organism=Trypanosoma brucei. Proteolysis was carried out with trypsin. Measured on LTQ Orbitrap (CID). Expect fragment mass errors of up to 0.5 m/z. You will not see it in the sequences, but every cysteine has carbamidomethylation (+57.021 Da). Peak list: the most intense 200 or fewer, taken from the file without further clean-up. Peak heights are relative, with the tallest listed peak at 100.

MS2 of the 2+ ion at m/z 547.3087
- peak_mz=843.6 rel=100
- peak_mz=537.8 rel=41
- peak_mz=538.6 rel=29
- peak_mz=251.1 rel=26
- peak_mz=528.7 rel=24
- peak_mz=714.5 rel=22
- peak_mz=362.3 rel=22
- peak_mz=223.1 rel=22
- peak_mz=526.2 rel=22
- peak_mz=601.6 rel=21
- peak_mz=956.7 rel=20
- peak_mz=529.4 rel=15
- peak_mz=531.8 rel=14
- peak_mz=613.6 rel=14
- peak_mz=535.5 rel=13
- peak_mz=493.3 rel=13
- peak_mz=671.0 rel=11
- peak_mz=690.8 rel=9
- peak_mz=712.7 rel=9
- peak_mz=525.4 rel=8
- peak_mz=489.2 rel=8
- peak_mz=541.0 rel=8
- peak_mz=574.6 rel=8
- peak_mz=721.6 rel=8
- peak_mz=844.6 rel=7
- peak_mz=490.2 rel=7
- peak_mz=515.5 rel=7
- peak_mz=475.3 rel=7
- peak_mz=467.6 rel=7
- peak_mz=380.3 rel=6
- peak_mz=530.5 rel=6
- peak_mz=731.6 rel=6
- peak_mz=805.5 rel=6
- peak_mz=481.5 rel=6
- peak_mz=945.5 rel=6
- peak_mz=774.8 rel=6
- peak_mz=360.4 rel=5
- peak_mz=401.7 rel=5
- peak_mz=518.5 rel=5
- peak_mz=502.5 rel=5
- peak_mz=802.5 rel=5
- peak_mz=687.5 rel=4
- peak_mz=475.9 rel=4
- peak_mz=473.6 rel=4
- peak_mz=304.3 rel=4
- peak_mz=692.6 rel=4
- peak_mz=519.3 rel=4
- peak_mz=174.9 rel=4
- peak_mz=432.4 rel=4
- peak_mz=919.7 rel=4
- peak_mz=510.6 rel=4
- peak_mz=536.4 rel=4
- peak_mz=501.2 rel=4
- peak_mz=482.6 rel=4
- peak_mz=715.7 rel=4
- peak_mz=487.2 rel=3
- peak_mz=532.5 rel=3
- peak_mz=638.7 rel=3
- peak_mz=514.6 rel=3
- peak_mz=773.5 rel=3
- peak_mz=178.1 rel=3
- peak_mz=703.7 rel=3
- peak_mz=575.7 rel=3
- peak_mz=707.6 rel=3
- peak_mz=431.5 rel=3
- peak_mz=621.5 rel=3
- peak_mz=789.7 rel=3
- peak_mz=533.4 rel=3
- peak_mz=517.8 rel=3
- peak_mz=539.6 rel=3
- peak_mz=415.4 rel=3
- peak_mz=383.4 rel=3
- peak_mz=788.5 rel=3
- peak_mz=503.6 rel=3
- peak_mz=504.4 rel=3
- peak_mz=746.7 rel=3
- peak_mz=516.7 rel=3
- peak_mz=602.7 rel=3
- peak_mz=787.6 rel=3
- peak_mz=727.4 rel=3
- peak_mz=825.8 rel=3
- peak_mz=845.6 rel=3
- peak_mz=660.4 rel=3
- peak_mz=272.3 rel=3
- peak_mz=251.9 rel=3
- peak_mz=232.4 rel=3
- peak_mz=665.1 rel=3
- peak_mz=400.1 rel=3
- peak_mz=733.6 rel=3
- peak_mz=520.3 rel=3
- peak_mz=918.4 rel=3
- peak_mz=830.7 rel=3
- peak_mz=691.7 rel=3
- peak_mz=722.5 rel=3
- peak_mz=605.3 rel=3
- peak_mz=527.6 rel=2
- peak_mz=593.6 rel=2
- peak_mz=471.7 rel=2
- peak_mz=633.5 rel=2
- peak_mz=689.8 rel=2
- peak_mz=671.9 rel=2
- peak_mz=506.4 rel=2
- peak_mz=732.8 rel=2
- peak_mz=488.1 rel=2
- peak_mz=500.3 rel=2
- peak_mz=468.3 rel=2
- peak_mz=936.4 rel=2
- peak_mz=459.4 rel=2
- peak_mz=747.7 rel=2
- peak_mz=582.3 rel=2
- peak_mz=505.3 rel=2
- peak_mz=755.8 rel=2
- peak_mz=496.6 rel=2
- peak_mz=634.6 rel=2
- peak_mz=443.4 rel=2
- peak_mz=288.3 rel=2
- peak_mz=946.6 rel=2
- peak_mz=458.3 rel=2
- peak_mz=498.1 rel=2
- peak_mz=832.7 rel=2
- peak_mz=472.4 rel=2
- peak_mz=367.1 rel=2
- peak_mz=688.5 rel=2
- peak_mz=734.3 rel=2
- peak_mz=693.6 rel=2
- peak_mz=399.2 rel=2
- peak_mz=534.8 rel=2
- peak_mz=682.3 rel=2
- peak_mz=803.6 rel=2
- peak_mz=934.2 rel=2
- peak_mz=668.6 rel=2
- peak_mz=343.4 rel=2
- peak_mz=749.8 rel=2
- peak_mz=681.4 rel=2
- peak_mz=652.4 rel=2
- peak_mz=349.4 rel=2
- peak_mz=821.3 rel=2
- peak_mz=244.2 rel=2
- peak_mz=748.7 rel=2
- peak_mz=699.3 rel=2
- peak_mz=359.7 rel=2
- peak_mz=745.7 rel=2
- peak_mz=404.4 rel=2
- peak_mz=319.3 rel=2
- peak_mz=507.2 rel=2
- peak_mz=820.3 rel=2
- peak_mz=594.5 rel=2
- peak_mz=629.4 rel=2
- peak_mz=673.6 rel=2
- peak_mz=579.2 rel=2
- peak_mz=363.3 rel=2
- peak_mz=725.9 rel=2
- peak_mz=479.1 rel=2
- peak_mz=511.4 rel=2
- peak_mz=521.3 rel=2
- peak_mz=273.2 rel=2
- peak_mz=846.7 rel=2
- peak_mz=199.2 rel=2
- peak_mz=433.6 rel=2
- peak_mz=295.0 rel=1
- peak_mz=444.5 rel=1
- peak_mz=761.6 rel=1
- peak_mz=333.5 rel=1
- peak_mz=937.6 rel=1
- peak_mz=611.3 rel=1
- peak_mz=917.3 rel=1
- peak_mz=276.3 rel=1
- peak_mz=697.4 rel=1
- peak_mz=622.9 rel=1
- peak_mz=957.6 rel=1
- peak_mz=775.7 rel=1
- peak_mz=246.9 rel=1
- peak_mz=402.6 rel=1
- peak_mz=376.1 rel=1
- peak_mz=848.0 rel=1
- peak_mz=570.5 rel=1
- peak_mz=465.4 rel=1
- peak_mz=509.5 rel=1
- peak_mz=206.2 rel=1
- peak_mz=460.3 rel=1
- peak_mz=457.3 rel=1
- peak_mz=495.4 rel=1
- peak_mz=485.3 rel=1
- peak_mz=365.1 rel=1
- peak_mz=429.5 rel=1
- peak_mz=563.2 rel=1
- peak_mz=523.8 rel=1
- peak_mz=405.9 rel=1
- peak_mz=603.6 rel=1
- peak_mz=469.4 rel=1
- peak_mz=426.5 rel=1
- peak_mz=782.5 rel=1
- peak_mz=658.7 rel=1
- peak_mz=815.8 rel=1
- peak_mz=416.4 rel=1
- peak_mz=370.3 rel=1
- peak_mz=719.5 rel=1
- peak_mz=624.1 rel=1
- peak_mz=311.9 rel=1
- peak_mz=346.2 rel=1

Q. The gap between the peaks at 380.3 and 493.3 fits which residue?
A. The spacing of 113.0 matches leucine or isoleucine (L/I), whose residue mass is 113.1.

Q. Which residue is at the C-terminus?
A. R (arginine).

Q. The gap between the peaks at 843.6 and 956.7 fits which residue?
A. The spacing comes out at 113.1. That corresponds to leucine or isoleucine (L/I), residue mass 113.1.

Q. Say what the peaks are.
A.
y6 601.6
y7 +I 714.5
y8 +E 843.6
y9 +I 956.7
b3 +HIE 380.3
b4 +I 493.3
b6 +GA 621.5
b8 +AL 805.5
b3-H2O 362.3
a2 223.1
b3-H2O isotope 363.3
y6 isotope 602.7
y7 isotope 715.7
y8 isotope 844.6
y9 isotope 957.6

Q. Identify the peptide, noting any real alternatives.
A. HIEIGAALNR (prob. 99%)

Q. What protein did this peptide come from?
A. Mitochondrial RNA binding complex 1 subunit (Tb03.30P12.70, Q57ZF2), residues 648 to 657.

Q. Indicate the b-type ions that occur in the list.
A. b3, b4, b6 and b8.